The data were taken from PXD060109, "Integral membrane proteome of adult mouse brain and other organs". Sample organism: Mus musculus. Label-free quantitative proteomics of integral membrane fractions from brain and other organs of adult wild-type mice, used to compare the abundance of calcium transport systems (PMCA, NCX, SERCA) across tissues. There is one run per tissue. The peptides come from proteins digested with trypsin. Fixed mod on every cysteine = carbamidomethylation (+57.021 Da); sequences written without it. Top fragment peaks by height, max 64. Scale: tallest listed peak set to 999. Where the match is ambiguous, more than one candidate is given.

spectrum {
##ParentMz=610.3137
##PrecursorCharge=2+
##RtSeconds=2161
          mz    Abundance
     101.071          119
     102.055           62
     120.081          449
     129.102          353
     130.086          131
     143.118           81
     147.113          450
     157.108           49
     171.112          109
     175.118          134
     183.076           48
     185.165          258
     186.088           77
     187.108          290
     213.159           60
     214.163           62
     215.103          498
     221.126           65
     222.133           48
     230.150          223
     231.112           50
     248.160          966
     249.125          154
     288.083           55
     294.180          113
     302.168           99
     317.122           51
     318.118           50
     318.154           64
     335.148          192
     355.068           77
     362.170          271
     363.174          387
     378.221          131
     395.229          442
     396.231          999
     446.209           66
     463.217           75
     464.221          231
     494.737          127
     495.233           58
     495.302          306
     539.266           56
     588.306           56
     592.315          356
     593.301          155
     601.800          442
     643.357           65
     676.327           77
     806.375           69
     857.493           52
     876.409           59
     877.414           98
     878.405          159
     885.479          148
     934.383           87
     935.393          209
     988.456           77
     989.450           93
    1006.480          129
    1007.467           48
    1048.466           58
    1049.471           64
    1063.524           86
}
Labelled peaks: y1 at 175.12 | y2 at 335.15 | y8 at 1006.48 | y9 at 1063.52 | b6 at 643.36 | b8 at 885.48 | y1-H2O at 157.11 | y2-NH3 at 318.12 | y8-NH3^2+ at 495.23 | prec-NH3^2+ at 601.80 | Q immonium at 101.07 | E immonium at 102.06
Top candidate: RGTTVQLECR
Assignment confidence: highly likely
Modifications: only the fixed ones | Monoisotopic mass: 1218.6139 Da | Explained intensity: 14% | Residues whose order the peaks leave open: T3-Q6, L7-E8